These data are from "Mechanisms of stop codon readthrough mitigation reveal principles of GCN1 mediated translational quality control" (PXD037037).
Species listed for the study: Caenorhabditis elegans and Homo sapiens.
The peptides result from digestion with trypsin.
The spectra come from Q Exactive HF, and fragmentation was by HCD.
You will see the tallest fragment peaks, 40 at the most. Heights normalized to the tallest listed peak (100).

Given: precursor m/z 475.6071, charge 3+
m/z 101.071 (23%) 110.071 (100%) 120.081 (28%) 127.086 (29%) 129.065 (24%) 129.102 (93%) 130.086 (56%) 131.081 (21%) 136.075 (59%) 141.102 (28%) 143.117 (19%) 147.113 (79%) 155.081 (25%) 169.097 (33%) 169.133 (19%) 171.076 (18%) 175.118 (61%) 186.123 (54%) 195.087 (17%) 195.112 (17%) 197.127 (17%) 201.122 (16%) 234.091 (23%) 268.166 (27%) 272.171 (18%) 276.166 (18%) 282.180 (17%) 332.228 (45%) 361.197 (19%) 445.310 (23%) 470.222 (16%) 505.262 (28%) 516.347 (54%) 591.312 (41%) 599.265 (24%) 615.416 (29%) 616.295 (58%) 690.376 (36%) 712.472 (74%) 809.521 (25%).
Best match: KEETQPPVALK[+57.0215]K 0.90
Calculated monoisotopic mass: 1423.8035 Da
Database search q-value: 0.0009
Source protein: SERPINE1 mRNA-binding protein 1 (SERBP1, Q8NC51)
Location: 92-103
Neutral mass: 1423.799 Da
Stretches of unproven order: K1-Q5
Peak assignments: 101.071 [imm. Q], 129.102 [y1-H2O], 130.086 [y1-NH3], 147.113 [y1], 268.166 [PVA internal], 332.228 [y2], 445.310 [y3], 470.222 [b4-H2O], 516.347 [y4], 599.265 [b5-NH3], 615.416 [y5], 616.295 [b5], 712.472 [y6], 809.521 [y7]